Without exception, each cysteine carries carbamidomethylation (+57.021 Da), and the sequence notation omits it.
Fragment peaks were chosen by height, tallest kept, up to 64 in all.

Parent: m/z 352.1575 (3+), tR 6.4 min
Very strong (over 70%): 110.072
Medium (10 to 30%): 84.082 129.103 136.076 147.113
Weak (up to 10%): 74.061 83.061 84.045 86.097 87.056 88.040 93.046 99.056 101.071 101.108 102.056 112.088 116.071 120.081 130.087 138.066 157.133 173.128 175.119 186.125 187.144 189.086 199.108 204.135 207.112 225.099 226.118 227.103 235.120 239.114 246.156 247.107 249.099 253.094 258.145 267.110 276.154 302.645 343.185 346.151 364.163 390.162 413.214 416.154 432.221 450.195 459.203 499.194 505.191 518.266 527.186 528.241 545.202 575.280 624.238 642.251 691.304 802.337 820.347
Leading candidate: HPEYDHEK (confidence 0.99)
Precursor mass error: -0.9 ppm
Explained intensity: 78%
Cleavages seen: 7 of 7
Order not shown by the fragments: none
Fragment annotation:
y1 2+ 74.06
E-H2O immonium 84.05
K-NH3 immonium 84.08
D immonium 88.04
K immonium 101.11
E immonium 102.06
H immonium 110.07
y1-H2O 129.10
y1-NH3 130.09
Y immonium 136.08
y1 147.11
int(PE-CO) 199.11
y3 2+ 207.11
int(DH-CO) 225.10
int(PE) 227.10
b2 235.12
int(HE-CO) 239.11
int(HE-H2O) 249.10
int(DH) 253.09
y2-H2O 258.15
int(HE) 267.11
y2 276.15
y5 2+ 346.15
b3 364.16
b6 2+ 390.16
y3 413.21
int(YDH) 416.15
y7-H2O 2+ 450.20
y7 2+ 459.20
int(PEYD) 505.19
y4 528.24
int(EYDH) 545.20
b5-H2O 624.24
b5 642.25
y5 691.30
y6-H2O 802.34
y6 820.35

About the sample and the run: Proteins were proteolysed with trypsin. The method of fragmentation was HCD.